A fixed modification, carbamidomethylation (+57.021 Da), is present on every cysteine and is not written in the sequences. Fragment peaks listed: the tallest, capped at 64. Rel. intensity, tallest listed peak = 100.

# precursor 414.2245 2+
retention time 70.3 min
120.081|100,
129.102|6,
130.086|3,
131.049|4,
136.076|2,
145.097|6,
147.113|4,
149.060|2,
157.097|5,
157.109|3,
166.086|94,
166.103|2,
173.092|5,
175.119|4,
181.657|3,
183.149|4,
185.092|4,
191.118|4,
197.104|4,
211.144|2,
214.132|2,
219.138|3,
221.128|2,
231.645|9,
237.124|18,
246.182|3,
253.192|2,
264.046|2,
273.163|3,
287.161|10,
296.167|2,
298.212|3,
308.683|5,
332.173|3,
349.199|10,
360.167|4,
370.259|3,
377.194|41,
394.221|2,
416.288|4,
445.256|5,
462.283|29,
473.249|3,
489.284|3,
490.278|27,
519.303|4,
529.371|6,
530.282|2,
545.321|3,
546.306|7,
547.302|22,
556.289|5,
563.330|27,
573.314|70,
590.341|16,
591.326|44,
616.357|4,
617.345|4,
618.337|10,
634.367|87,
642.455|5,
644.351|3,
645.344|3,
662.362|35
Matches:
1. RGYITAF, strong
Precursor error: +0.9 ppm; Matched intensity: 76%; Bond coverage: 5 of 6; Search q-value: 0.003; Organism: Mycobacterium tuberculosis; Precursor neutral mass: 826.434 Da; Peptide ends: one end was not made by the enzyme; Residues the ladder does not order: R1-G2
Peak identities:
120.081|100 "imm(F)",
129.102|6 "n/a",
130.086|3 "n/a",
131.049|4 "n/a",
136.076|2 "imm(Y)",
145.097|6 "internal TA-CO",
147.113|4 "n/a",
149.060|2 "n/a",
157.097|5 "n/a",
157.109|3 "n/a",
166.086|94 "y1",
166.103|2 "n/a",
173.092|5 "internal TA",
175.119|4 "n/a",
181.657|3 "n/a",
183.149|4 "n/a",
185.092|4 "n/a",
191.118|4 "n/a",
197.104|4 "b2-NH3",
211.144|2 "n/a",
214.132|2 "b2",
219.138|3 "n/a",
221.128|2 "n/a",
231.645|9 "n/a",
237.124|18 "y2",
246.182|3 "n/a",
253.192|2 "n/a",
264.046|2 "n/a",
273.163|3 "n/a",
287.161|10 "b5-H2O^2",
296.167|2 "b5^2",
298.212|3 "n/a",
308.683|5 "n/a",
332.173|3 "n/a",
349.199|10 "a3",
360.167|4 "b3-NH3",
370.259|3 "n/a",
377.194|41 "b3",
394.221|2 "n/a",
416.288|4 "n/a",
445.256|5 "n/a",
462.283|29 "a4",
473.249|3 "b4-NH3",
489.284|3 "n/a",
490.278|27 "b4",
519.303|4 "n/a",
529.371|6 "n/a",
530.282|2 "n/a",
545.321|3 "n/a",
546.306|7 "n/a",
547.302|22 "n/a",
556.289|5 "n/a",
563.330|27 "a5",
573.314|70 "b5-H2O",
590.341|16 "n/a",
591.326|44 "b5",
616.357|4 "n/a",
617.345|4 "n/a",
618.337|10 "n/a",
634.367|87 "a6",
642.455|5 "n/a",
644.351|3 "b6-H2O",
645.344|3 "n/a",
662.362|35 "b6"

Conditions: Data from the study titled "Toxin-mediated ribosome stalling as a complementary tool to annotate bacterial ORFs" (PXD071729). Source organism: Mycobacterium tuberculosis H37Rv. Cleavage enzyme: trypsin. Instrument | Orbitrap Eclipse.